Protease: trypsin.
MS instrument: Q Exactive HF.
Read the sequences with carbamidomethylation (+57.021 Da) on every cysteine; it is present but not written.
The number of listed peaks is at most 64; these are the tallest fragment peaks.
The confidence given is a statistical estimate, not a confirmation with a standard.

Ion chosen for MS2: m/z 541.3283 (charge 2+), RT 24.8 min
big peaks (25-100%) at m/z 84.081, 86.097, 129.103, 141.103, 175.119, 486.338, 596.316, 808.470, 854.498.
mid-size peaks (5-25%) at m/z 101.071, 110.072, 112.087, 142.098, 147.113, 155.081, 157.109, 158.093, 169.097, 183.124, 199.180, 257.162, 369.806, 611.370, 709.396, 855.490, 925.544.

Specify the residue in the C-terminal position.
R, arginine.

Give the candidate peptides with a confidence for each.
RAPVGDLVVR - almost certain, 99%

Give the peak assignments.
immonium L/I: 86.097
immonium R-17: 112.087
int AP-28: 141.103
y1-18: 157.109
y1-17: 158.093
int AP: 169.097
y1: 175.119
y2-17: 257.162
y4: 486.338
b6: 596.316
b7: 709.396
b8: 808.470
y8: 854.498
y9: 925.544